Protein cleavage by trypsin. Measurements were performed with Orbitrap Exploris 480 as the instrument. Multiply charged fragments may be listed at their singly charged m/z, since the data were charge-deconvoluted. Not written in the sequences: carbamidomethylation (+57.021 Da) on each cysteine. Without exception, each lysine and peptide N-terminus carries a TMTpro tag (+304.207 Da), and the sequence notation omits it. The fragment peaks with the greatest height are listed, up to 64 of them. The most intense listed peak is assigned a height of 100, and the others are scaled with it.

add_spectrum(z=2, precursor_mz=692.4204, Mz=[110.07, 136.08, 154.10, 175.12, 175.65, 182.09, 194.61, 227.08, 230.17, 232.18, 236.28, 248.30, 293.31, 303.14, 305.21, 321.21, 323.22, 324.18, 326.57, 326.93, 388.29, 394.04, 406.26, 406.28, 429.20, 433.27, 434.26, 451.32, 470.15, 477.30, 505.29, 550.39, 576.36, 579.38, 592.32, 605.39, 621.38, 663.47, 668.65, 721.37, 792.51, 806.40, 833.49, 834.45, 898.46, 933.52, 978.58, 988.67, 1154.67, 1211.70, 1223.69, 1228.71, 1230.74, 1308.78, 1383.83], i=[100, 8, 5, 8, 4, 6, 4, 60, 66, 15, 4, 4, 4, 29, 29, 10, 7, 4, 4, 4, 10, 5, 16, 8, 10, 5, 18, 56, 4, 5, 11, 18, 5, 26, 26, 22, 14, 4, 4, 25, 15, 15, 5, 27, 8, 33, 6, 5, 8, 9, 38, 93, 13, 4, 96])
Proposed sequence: TADELVK (0.99)
Modifications: only the fixed ones | Molecular formula: C49[13C]14H108N10[15N]4O19 | Intensity explained: 35% | Bonds covered: 6 of 6 | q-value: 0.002 | Precursor neutral mass: 1382.826 Da
Assignments: 305.21 intact tag | 406.26 b1 | 429.20 int ADEL | 451.32 y1 | 477.30 b2 | 550.39 y2 | 592.32 b3 | 663.47 y3 | 721.37 b4 | 792.51 y4 | 834.45 b5 | 933.52 b6 | 978.58 y6 | 1383.83 parent